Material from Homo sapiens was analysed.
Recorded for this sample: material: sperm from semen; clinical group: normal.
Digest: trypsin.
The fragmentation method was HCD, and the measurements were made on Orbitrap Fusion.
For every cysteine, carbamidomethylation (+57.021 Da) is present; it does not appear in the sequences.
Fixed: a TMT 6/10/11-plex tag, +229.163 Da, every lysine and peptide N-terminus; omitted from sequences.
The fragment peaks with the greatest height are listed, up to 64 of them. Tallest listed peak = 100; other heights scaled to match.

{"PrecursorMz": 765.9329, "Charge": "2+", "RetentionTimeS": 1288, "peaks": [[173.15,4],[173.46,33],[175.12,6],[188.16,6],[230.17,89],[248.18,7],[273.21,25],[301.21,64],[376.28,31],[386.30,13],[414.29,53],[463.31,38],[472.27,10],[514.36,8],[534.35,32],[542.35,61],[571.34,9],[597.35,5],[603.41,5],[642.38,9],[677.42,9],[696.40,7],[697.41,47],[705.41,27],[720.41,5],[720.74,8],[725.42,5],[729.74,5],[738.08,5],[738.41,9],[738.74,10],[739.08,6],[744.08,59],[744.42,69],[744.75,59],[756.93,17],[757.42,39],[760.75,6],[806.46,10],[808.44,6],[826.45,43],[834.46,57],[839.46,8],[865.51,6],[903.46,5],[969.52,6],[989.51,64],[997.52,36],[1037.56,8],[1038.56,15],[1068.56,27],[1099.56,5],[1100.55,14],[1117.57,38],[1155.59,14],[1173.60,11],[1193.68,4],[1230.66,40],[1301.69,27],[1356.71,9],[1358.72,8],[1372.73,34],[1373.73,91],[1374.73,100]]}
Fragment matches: 376.28 (y(1)+), 463.31 (y(2)+), 534.35 (y(3)+), 697.41 (y(4)+), 826.45 (y(5)+), 989.51 (y(6)+), 1117.57 (y(7)+), 1230.66 (y(8)+), 301.21 (b(1)+), 414.29 (b(2)+), 542.35 (b(3)+), 705.41 (b(4)+), 834.46 (b(5)+), 997.52 (b(6)+), 1068.56 (b(7)+), 1155.59 (b(8)+), 808.44 (y(5)-H2O+), 1099.56 (y(7)-H2O+), 1100.55 (y(7)-NH3+), 273.21 (a(1)+), 386.30 (a(2)+), 514.36 (a(3)+), 677.42 (a(4)+), 806.46 (a(5)+), 969.52 (a(6)+), 756.93 (p-H2O++), 757.42 (p-NH3++), 230.17 (intact tag)
Putative peptide: ALQYEYASK (0.99)
Modifications: only the fixed ones; Molecular formula: C65[13C]8H113N13[15N]2O20; Bonds covered: 8 of 8; From protein: Inactive hydroxysteroid dehydrogenase-like protein 1 (HSDL1, Q3SXM5); Species: Homo sapiens; Measured neutral mass: 1529.851 Da; Residues the ladder does not order: none